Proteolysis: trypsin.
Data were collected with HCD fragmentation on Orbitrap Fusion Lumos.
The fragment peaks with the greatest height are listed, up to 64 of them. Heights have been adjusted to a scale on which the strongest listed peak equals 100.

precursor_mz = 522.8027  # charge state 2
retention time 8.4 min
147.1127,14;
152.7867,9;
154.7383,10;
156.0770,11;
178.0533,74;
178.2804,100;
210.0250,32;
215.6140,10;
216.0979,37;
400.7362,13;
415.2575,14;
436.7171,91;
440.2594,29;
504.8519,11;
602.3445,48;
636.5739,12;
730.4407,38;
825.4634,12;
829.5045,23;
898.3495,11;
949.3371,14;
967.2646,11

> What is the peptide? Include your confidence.
TNVKPRAMK
Assignment confidence: 99%

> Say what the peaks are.
602.3445 → y5
730.4407 → y6
216.0979 → b2
829.5045 → y7
415.2575 → y7++
147.1127 → y1

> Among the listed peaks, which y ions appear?
y1, y5, y6 and y7.

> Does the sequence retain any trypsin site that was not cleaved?
Missed sites: 1, after R6.